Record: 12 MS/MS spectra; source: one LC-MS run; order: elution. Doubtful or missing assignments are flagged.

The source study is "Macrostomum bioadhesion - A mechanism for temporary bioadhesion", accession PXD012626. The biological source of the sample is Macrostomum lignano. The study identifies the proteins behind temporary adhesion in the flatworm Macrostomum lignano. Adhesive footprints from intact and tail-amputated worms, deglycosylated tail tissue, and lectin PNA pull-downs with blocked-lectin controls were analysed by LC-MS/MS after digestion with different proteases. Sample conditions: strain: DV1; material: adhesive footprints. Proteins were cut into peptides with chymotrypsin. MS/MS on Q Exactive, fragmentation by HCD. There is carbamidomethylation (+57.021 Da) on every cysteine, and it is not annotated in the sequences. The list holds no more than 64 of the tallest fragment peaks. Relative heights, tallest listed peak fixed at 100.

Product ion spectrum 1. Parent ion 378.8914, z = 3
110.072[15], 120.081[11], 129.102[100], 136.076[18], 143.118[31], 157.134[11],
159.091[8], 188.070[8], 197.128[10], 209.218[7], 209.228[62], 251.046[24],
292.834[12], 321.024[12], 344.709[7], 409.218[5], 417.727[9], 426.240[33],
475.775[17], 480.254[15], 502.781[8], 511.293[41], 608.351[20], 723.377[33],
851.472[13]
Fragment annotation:
409.218,y3
480.254,y4
608.351,y5
723.377,y6
851.472,y7
426.240,y7++
475.775,y8++
511.293,y9++
417.727,y7-NH3++
502.781,y9-NH3++
157.134,a2
136.076,imm(Y)
Candidates:
#1 IAVKDKAARY (prob. 99%)

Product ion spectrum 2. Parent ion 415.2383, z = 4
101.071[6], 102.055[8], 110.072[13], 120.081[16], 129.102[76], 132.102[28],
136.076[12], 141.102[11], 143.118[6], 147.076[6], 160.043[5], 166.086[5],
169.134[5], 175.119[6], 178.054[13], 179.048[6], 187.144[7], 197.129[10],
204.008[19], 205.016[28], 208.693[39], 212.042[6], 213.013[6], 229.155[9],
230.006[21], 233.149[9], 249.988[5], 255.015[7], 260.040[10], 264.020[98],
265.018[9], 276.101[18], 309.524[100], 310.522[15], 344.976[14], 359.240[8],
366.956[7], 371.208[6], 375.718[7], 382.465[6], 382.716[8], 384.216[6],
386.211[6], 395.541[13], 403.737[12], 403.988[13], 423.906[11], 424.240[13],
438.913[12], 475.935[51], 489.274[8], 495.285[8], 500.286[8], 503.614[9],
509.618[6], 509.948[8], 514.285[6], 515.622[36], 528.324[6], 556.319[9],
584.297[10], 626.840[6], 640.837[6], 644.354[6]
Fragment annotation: nothing assigned
Candidates: unknown

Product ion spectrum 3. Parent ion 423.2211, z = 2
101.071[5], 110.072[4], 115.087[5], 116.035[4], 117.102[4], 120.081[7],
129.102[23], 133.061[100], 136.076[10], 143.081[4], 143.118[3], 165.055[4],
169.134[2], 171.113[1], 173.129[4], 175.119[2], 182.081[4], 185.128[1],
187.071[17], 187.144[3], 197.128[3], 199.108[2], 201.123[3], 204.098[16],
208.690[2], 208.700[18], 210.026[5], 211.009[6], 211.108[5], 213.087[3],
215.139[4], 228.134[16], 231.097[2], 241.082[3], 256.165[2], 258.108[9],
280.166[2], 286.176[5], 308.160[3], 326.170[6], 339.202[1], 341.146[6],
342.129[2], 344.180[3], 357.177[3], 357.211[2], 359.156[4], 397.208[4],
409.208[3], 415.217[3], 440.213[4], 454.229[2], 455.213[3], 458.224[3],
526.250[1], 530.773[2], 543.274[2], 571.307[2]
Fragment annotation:
133.061,y1
204.098,y2
228.134,b2
357.177,b3
458.224,b4
571.307,b5
116.035,y1-NH3
187.071,y2-NH3
258.108,y3-NH3
211.108,b2-NH3
440.213,b4-H2O
115.087,int AA-CO
143.081,int AA
185.128,int LA
187.144,int TL-CO
197.128,int TL-H2O
213.087,int ET-H2O
215.139,int TL
231.097,int ET
256.165,int LAA
286.176,int TLA
326.170,int ETL-H2O
341.146,int QET-H2O
344.180,int ETL
357.211,int TLAA
359.156,int QET
415.217,int ETLA
101.071,imm(Q)
Candidates:
#1 VQETLAAN (prob. 95%)

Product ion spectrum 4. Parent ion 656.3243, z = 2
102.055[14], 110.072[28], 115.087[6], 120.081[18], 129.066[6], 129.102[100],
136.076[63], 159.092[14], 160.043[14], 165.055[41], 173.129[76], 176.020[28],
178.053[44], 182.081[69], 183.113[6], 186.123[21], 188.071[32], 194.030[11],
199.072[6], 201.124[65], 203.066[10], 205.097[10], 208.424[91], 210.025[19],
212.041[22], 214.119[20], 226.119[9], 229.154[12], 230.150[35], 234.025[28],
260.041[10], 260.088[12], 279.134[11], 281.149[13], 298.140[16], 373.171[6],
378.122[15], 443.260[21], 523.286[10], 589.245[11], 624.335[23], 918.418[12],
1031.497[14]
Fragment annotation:
182.081,y1
281.149,y2
523.286,y4
624.335,y5
201.124,b2
373.171,b4
589.245,b6
1031.497,b10
183.113,b2-H2O
298.140,b3-H2O
173.129,a2
260.088,int SDG
443.260,int VTKN
102.055,imm(E)
136.076,imm(Y)
Candidates:
#1 ISDGSEVTKNVY (prob. 99%)

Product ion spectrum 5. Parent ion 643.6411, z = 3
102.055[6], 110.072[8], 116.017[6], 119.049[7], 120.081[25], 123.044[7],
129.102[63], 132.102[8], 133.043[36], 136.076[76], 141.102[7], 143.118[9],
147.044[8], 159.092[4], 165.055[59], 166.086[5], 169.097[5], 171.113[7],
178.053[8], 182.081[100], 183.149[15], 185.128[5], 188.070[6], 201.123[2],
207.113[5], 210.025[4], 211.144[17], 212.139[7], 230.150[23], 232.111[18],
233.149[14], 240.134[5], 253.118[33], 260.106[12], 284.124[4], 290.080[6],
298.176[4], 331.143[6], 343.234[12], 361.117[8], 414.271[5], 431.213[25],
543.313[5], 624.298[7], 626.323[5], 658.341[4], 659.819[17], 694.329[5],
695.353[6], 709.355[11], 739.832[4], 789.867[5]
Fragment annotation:
182.081,y1
253.118,y2
230.150,b2
343.234,b3
414.271,b4
543.313,b5
658.341,b6
624.298,b11++
659.819,b12++
709.355,b13++
212.139,b2-H2O
331.143,int AVC
361.117,int CEA
102.055,imm(E)
133.043,imm(C(cam))
136.076,imm(Y)
Candidates:
#1 TKIAEDATKCEAVCVAY (prob. 99%)

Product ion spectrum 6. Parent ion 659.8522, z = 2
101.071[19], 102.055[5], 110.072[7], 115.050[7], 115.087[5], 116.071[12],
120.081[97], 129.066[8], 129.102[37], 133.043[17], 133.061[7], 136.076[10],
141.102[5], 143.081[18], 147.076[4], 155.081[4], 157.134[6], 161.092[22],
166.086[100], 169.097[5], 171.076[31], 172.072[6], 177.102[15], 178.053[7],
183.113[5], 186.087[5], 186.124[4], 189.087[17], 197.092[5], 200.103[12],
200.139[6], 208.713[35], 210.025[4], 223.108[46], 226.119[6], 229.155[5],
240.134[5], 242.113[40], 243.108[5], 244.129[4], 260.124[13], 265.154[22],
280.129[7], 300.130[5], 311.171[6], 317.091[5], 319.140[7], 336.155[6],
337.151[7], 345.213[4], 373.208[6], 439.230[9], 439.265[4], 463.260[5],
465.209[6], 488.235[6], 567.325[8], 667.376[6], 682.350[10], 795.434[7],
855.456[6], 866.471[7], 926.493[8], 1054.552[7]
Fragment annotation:
166.086,y1
265.154,y2
189.087,b2
260.124,b3
373.208,b4
488.235,b5
855.456,b9
926.493,b10
1054.552,b11
171.076,b2-H2O
242.113,b3-H2O
161.092,a2
345.213,a4
115.087,int AA-CO
141.102,int PA-CO
143.081,int AA
169.097,int PA
200.103,int AQ
240.134,int PAA
244.129,int DK
311.171,int PAAA
439.230,int PAAAQ
101.071,imm(Q)
120.081,imm(F)
Candidates:
#1 STALDKPAAAQVF (prob. 99%)

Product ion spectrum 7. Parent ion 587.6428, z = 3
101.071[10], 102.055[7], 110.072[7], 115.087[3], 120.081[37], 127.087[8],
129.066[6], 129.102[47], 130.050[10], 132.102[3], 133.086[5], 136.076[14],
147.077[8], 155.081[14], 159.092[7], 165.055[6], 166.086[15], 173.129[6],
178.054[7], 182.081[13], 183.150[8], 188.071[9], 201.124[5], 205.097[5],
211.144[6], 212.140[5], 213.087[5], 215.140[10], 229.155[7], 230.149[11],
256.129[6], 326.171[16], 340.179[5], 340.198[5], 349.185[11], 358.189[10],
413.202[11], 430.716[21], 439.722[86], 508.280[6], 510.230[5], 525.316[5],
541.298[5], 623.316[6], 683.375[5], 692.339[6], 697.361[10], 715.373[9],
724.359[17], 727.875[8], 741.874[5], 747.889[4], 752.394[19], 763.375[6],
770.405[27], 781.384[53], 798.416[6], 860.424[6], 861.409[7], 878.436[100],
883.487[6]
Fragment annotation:
182.081,y1
510.230,y4
623.316,y5
724.359,y6
781.384,y7
878.436,y8
439.722,y8++
129.066,b2
683.375,b7
770.405,b8
883.487,b9
763.375,y7-H2O
860.424,y8-H2O
861.409,y8-NH3
430.716,y8-H2O++
340.198,b4-H2O
752.394,b8-H2O
101.071,a2
127.087,int PG-CO
155.081,int PG
173.129,int SL-CO
183.150,int PI-CO
201.124,int SL
211.144,int PI
212.140,int TK-H2O
215.140,int TI
230.149,int TK
256.129,int PGT
326.171,int PID
413.202,int PIDS
525.316,int PGTIR
136.076,imm(Y)
Candidates:
#1 GATKPIDSLPGTIRGDY (prob. 99%)

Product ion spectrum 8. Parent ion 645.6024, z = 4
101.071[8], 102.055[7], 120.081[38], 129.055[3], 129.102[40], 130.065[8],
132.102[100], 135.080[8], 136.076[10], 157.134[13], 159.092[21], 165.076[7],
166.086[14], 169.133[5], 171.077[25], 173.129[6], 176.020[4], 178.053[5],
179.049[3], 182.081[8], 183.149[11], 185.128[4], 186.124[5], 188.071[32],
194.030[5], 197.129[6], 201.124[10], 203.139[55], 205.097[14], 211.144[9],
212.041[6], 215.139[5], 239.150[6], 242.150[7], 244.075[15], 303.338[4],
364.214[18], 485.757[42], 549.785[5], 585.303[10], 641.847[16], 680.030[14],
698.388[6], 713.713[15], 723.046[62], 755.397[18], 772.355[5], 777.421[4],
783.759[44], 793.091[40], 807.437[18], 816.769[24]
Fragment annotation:
132.102,y1
203.139,y2
364.214,b6++
485.757,b8++
549.785,b9++
585.303,b10++
641.847,b11++
698.388,b12++
777.421,b14++
680.030,b18+++
723.046,b19+++
755.397,b20+++
793.091,b21+++
816.769,b22+++
185.128,y2-H2O
239.150,b2-NH3
120.081,b2-NH3++
173.129,int SL-CO
183.149,int PL-CO
197.129,int IT-H2O
201.124,int SL
211.144,int PL
215.139,int IT
101.071,imm(Q)
102.055,imm(E)
Candidates:
#1 VRSLRDQDQALITGVNRDEPLAL (prob. 98%)

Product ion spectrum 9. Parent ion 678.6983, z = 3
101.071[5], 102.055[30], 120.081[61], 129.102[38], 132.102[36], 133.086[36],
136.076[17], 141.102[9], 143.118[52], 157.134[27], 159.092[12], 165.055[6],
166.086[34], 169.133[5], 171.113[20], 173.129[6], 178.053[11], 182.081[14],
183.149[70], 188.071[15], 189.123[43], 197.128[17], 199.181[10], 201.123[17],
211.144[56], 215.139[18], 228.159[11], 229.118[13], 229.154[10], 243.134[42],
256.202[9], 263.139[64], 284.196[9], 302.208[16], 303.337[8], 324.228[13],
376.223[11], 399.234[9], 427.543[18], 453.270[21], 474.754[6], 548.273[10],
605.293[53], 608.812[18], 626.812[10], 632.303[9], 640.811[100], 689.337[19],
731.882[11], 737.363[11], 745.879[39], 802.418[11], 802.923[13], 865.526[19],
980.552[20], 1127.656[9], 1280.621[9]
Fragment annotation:
132.102,y1
189.123,y2
302.208,y3
399.234,b3
474.754,b8++
548.273,b9++
605.293,b10++
1280.621,b11
640.811,b11++
689.337,b12++
745.879,b13++
802.418,b14++
171.113,y2-H2O
284.196,y3-H2O
632.303,b11-NH3++
737.363,b13-NH3++
324.228,int PLL
453.270,int PLLE
101.071,imm(Q)
102.055,imm(E)
802.923,b14++ isotope
Candidates:
#1 RIEHQNLGM[+15.9949]NAPLLEIGL (prob. 99%)

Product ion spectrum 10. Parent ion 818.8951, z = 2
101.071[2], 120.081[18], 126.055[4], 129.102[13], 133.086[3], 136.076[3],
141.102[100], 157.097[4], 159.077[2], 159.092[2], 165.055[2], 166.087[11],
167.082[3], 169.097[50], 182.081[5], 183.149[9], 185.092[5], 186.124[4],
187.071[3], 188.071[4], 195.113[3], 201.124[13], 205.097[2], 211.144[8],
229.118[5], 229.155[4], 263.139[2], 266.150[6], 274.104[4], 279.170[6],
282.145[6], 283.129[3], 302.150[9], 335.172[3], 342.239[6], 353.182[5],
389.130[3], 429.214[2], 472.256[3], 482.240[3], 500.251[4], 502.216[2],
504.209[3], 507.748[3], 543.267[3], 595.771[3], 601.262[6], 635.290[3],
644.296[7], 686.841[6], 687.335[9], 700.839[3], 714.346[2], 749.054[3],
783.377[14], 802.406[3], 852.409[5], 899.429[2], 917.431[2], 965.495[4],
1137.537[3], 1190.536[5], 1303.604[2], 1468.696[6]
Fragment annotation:
166.087,y1
279.170,y2
852.409,y8
965.495,y9
1137.537,y11
1468.696,y14
783.377,y15++
169.097,b2
266.150,b3
353.182,b4
500.251,b5
543.267,b11++
335.172,b4-H2O
482.240,b5-H2O
141.102,a2
472.256,a5
157.097,int PS-CO
159.077,int AS
167.082,int PS-H2O
185.092,int PS
186.124,int GK
187.071,int DA
195.113,int PP
201.124,int DL-CO
205.097,int FG
229.118,int DL
274.104,int DAS
282.145,int PPS
389.130,int DASD
429.214,int PPSF
504.209,int PSFGD
601.262,int PPSFGD
120.081,imm(F)
Candidates:
#1 APPSFGDLGKDASDLF (prob. 99%)

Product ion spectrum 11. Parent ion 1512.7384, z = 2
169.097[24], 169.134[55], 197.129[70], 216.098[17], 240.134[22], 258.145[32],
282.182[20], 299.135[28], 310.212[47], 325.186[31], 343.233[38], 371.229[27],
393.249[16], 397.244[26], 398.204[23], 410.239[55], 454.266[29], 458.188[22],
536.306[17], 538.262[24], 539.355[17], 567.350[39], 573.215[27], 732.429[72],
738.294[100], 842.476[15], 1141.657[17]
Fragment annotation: nothing assigned
Candidates: no reliable match

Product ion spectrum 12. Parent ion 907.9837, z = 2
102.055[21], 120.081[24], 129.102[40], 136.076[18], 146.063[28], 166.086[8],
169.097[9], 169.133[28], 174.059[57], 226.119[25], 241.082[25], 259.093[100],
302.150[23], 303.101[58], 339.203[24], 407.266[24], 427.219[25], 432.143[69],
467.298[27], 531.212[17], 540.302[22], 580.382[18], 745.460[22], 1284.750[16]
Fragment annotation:
166.086,y1
407.266,y3
745.460,y6
1284.750,y11
174.059,b1
303.101,b2
432.143,b3
531.212,b4
146.063,a1
226.119,int PQ
241.082,int EE-H2O
259.093,int EE
339.203,int LPQ
427.219,int EVPT
467.298,int PQIK
540.302,int PTVEL
580.382,int PQIKL
102.055,imm(E)
120.081,imm(F)
Candidates:
#1 [+42.0106]-MEEVPTVELPQIKLF (prob. 98%)